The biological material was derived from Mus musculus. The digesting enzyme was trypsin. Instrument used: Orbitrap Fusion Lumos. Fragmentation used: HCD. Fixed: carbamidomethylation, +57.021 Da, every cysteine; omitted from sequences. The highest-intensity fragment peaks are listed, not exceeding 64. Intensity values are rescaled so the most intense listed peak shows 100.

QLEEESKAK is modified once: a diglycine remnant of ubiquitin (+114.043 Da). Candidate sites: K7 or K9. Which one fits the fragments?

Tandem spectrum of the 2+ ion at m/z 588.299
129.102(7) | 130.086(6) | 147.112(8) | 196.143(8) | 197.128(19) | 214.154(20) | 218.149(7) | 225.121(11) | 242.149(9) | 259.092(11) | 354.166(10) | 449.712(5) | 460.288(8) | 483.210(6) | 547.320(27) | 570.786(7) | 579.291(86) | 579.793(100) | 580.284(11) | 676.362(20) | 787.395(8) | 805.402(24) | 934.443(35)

The modification sits at K7, so the peptide is QLEEESK[+114.0429]AK. The assignment to K7 agrees with y1 at 147.112 and y2 at 218.149, while the assignment to K9 does not.

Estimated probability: 99%
What each peak is: 129.102 is y1-18; 130.086 is y1-17; 147.112 is y1; 214.154 is a2; 218.149 is y2; 225.121 is b2-17; 242.149 is b2; 259.092 is int(EE); 354.166 is b3-17; 460.288 is y3; 483.210 is b4-17; 547.320 is y4; 579.291 is precursor-18^2; 579.793 is precursor-18^2+i; 676.362 is y5; 787.395 is y6-18; 805.402 is y6; 934.443 is y7